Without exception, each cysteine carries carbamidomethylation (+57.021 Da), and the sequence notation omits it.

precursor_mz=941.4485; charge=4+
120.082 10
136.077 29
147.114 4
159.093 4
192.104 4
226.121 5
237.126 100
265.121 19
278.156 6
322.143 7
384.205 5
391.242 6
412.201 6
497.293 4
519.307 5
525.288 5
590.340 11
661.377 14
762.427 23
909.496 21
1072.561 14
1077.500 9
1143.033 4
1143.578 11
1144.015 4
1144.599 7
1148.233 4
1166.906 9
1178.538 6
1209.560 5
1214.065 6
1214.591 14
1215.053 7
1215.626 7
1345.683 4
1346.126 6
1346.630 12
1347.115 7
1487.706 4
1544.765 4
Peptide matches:
* TYGPAWIAYGHSFAVESEHDQAMAAYFTAAQLMK 90%
Mods: none; Chemical formula: C172H244N42O50S2; Explained intensity: 74%; Protein: Cell division cycle protein 16 homolog (CDC16, Q13042); Order taken from the database: T1-Y2, P4-I7, A8-D20, Q21-A22, M23-A25
Assignments:
m/z 120.082: immonium F
m/z 136.077: immonium Y
m/z 147.114: y1
m/z 159.093: immonium W
m/z 226.121: GPA internal
m/z 237.126: a2
m/z 265.121: b2
m/z 278.156: y2
m/z 322.143: b3
m/z 391.242: y3
m/z 412.201: GPAW internal
m/z 519.307: y4
m/z 590.340: y5
m/z 661.377: y6
m/z 762.427: y7
m/z 909.496: y8
m/z 1072.561: y9
m/z 1209.560: b22 2+
m/z 1345.683: y12
m/z 1346.126: b25 2+
m/z 1346.630: b25 2+ iso1
m/z 1487.706: y27 2+
m/z 1544.765: y14

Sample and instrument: The biological source of the sample is Homo sapiens. The digesting enzyme was trypsin. Fragmentation was carried out by HCD.